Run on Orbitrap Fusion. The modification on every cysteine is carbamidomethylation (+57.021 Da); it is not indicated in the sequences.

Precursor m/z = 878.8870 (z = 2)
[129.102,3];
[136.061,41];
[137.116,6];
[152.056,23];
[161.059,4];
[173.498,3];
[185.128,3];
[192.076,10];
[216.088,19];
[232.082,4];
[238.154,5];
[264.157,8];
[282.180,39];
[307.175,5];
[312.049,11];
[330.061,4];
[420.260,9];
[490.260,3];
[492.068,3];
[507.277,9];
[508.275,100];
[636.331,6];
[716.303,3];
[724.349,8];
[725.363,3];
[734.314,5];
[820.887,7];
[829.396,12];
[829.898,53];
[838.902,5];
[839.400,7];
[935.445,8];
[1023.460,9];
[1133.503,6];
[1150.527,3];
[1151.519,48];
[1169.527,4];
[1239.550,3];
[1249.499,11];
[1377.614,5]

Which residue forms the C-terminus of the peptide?
Arginine (R).

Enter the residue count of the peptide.
15 residues.

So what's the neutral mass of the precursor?
Take the m/z, subtract 1.00728, multiply what remains by 2, and you get 1755.759 Da.

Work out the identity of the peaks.
185.128 -> y1, 282.180 -> y2, 508.275 -> y4, 724.349 -> y6, 1023.460 -> y9, 1239.550 -> y11, 238.154 -> b2, 734.314 -> b6, 1249.499 -> b11, 490.260 -> y4-H2O, 307.175 -> b3-H3PO4, 420.260 -> b4-H3PO4, 636.331 -> b6-H3PO4, 716.303 -> b6-H2O, 935.445 -> b9-H3PO4, 1151.519 -> b11-H3PO4, 1377.614 -> b13-H3PO4, 829.898 -> precursor-H3PO4++, 725.363 -> y6 M+1

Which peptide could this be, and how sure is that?
R[Label:13C(6)15N(4)]AS[Phospho]ISEPSDTDPEPR[Label:13C(6)15N(4)]
Chance of being right: 0.95
Alternative assignments: none close

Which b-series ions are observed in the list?
b2, b6 and b11.

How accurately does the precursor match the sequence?
Calculated m/z 878.8863 implies an error of +0.8 ppm.

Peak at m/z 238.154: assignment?
The peak at m/z 238.154 is b2: the first 2 residues (RA), charge 1+.

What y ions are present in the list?
y1, y2, y4, y6, y9 and y11.